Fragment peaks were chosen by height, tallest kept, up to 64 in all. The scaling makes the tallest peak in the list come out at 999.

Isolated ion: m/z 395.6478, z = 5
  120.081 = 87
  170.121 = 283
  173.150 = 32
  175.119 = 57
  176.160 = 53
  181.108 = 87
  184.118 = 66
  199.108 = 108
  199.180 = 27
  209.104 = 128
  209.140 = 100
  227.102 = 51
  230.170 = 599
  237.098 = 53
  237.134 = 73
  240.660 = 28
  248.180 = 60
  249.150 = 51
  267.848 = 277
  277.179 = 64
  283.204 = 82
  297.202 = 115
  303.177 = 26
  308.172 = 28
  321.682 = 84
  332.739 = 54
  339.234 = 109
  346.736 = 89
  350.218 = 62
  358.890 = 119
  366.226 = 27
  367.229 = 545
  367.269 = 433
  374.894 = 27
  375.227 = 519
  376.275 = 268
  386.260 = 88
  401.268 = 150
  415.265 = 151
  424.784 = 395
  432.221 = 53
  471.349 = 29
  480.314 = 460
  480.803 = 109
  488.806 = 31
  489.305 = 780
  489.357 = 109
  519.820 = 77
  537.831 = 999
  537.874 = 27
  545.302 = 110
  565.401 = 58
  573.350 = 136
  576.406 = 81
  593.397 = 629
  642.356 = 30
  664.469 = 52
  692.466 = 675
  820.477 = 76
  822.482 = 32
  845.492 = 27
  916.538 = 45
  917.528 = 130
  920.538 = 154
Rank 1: (tmt)-HLLVHAPEDK(tmt)K(tmt) (99%)
Molecular formula: C82[13C]12H155N20[15N]3O22
Matched intensity: 70%
Backbone bonds with an ion: 10 of 10
Residues the ladder does not order: none
Peak identities:
  120.081 = 87 ?
  170.121 = 283 ?
  173.150 = 32 ?
  175.119 = 57 ?
  176.160 = 53 ?
  181.108 = 87 internal-HA-28
  184.118 = 66 b1^2
  199.108 = 108 internal-PE-28
  199.180 = 27 ?
  209.104 = 128 internal-HA
  209.140 = 100 internal-VH-28
  227.102 = 51 internal-PE
  230.170 = 599 cleaved tag
  237.098 = 53 ?
  237.134 = 73 internal-VH
  240.660 = 28 b2^2
  248.180 = 60 ?
  249.150 = 51 ?
  267.848 = 277 ?
  277.179 = 64 b5^3
  283.204 = 82 ?
  297.202 = 115 b3^2
  303.177 = 26 ?
  308.172 = 28 internal-VHA
  321.682 = 84 ?
  332.739 = 54 ?
  339.234 = 109 a1
  346.736 = 89 b4^2
  350.218 = 62 internal-LVH
  358.890 = 119 y5^3
  366.226 = 27 ?
  367.229 = 545 b1
  367.269 = 433 y2^2
  374.894 = 27 ?
  375.227 = 519 ?
  376.275 = 268 y1
  386.260 = 88 ?
  401.268 = 150 ?
  415.265 = 151 b5^2
  424.784 = 395 y3^2
  432.221 = 53 ?
  471.349 = 29 ?
  480.314 = 460 b2
  480.803 = 109 ?
  488.806 = 31 ?
  489.305 = 780 y4^2
  489.357 = 109 ?
  519.820 = 77 ?
  537.831 = 999 y5^2
  537.874 = 27 ?
  545.302 = 110 ?
  565.401 = 58 a3
  573.350 = 136 y6^2
  576.406 = 81 ?
  593.397 = 629 b3
  642.356 = 30 ?
  664.469 = 52 a4
  692.466 = 675 b4
  820.477 = 76 ?
  822.482 = 32 ?
  845.492 = 27 ?
  916.538 = 45 ?
  917.528 = 130 ?
  920.538 = 154 ?

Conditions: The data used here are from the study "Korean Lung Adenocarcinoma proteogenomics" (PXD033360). Taxonomy: Homo sapiens. The enzyme used for digestion was trypsin. The mass spectrometer used was Q Exactive, with HCD as the fragmentation method.